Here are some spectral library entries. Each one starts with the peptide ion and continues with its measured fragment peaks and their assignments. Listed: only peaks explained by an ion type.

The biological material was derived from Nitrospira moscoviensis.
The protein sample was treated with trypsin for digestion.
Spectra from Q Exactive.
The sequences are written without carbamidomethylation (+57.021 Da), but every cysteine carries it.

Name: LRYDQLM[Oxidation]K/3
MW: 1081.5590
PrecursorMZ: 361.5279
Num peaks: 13
84.045 24 imm. Q-NH3
84.082 32 imm. K-NH3
86.097 100 imm. L/I
129.103 33 y1-H2O
130.087 13 y1-NH3
136.076 55 imm. Y
147.113 12 y1
230.150 6 y2-CH4SO
253.166 21 b2-NH3
270.194 14 b2
294.148 11 y2
435.200 9 internal-RYD
548.285 9 b4
Assignment confidence: 99%

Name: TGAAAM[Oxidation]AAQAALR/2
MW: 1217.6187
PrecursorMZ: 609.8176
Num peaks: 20
86.097 44 imm. L/I
101.072 13 imm. Q
159.077 79 b2
175.119 37 y1
200.103 14 internal-GAA
212.104 16 b3-H2O
230.114 100 b3
283.140 17 b4-H2O
290.117 14 internal-AAM[Oxidation]
301.150 21 b4
354.177 12 b5-H2O
430.276 15 y4
558.337 17 y5
629.373 40 y6
700.412 67 y7
783.450 48 y8-CH4SO
847.453 25 y8
854.489 48 y9-CH4SO
918.487 15 y9
925.517 16 y10-CH4SO
Assignment confidence: 99%

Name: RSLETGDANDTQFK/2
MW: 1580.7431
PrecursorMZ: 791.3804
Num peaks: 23
120.081 68 imm. F
129.103 74 y1-H2O
130.087 46 y1-NH3
147.113 63 y1
186.087 9 internal-AN
230.077 10 internal-ND
230.113 17 internal-TQ
276.171 22 y2-H2O
294.182 98 y2
404.232 11 y3-H2O
405.215 30 y3-NH3
486.268 32 b4
523.292 36 y4
587.319 16 b5
759.366 75 b7
782.870 15 precursor-NH3^2
830.400 21 b8
944.451 15 b9
1059.479 100 b10
1142.510 20 b11-H2O
1160.509 19 b11
1260.590 21 a12
1288.573 31 b12
Assignment confidence: 99%